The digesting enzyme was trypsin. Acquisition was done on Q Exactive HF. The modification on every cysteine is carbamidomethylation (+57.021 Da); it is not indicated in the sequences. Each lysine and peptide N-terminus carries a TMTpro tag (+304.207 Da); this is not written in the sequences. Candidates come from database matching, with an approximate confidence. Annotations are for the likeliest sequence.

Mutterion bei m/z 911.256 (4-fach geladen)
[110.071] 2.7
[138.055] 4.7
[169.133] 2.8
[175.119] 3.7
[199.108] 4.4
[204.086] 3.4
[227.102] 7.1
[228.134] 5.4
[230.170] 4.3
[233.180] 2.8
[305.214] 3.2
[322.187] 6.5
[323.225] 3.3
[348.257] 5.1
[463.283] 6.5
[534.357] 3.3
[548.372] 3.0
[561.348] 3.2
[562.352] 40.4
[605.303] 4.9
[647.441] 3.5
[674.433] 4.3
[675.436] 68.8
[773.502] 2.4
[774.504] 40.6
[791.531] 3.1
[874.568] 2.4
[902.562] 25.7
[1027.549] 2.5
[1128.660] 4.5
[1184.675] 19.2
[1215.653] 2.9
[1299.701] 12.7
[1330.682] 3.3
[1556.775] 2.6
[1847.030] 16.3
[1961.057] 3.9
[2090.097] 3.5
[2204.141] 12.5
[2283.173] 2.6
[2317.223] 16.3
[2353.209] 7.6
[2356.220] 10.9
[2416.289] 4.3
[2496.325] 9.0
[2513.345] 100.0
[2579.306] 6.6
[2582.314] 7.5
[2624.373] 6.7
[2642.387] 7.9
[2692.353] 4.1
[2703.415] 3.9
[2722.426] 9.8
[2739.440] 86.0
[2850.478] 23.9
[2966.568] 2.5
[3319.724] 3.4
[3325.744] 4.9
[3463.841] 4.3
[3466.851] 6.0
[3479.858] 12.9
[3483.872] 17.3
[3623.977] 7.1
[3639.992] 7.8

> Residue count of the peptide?
24 residues in total.

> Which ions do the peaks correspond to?
175.119 (y1 +R) | 322.187 (y2 +F) | 605.303 (y5 +GPE) | 1184.675 (y7 +FK) | 1299.701 (y8 +D) | 1847.030 (y10 +KD) | 1027.549 (y21+++) | 463.283 (b2 +GT) | 562.352 (b3 +V) | 675.436 (b4 +I) | 774.504 (b5 +V) | 902.562 (b6 +Q) | 1128.660 (b8 +PE) | 2496.325 (y16-H2O) | 2722.426 (y18-H2O) | 2850.478 (y19-H2O) | 534.357 (a3) | 647.441 (a4) | 874.568 (a6) | 199.108 (int PE-CO) | 227.102 (int PE) | 228.134 (int VQ) | 305.214 (tag ion)

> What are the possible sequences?
GTVIVQPEPVLNEDKDDFKGPEFR - 99%

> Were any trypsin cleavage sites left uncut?
The enzyme failed to cut after K15 and K19, giving a count of 2.

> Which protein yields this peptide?
Transcriptional regulator ATRX (Atrx, A0A8I6GFB1), residues 123 to 146.